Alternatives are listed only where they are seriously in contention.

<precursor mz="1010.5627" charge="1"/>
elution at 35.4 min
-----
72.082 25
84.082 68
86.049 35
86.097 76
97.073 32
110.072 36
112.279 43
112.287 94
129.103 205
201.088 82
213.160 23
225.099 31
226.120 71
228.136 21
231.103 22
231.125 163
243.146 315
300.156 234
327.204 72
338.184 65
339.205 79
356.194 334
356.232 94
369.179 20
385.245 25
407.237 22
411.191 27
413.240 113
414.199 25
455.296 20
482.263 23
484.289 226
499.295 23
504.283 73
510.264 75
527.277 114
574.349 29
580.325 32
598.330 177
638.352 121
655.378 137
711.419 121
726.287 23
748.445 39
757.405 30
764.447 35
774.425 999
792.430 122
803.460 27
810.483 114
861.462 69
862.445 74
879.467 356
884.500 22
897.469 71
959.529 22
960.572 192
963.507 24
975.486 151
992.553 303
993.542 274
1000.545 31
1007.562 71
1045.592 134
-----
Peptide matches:
1. AEVLNKHSL [near certain]
Modified residues: none; Elemental formula: C44H75N13O14; Calculated mass: 1009.5556 Da; From protein: Heterogeneous nuclear ribonucleoprotein M (HNRNPM, P52272); Residues: 129-137; Observed mass: 1009.555 Da
Peak labels:
| m/z | ion |
|---|---|
| 72.082 | Imm-V |
| 84.082 | Imm-K-NH3 |
| 86.097 | Imm-L/I |
| 110.072 | Imm-H |
| 201.088 | b_2 |
| 213.160 | internal VL |
| 225.099 | internal HS |
| 228.136 | internal LN |
| 243.146 | internal NK |
| 300.156 | b_3 |
| 327.204 | internal VLN |
| 338.184 | y_3-H2O |
| 356.194 | y_3 |
| 356.232 | internal LNK |
| 385.245 | a_4 |
| 413.240 | b_4 |
| 455.296 | internal VLNK |
| 484.289 | y_4 |
| 527.277 | b_5 |
| 580.325 | y_5-H2O |
| 598.330 | y_5 |
| 638.352 | b_6-NH3 |
| 655.378 | b_6 |
| 711.419 | y_6 |
| 764.447 | a_7 |
| 774.425 | b_7-H2O |
| 792.430 | b_7 |
| 810.483 | y_7 |
| 861.462 | b_8-H2O |
| 862.445 | b_8-NH3 |
| 879.467 | b_8 |
| 992.553 | precursor-H2O |
| 993.542 | precursor-NH3 |

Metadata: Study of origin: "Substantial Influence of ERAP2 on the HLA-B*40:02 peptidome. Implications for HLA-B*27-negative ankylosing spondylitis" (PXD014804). Species of origin: Homo sapiens. The sample: strain: HMy2.C1R transfected with HLA-B*40:02; material: B lymphoblastoid cells; extract: HLA class I-bound peptides (W6/32 immunoaffinity, acid elution). Digestion protocol: none (no protease). Instrument = Q Exactive; fragmentation = HCD.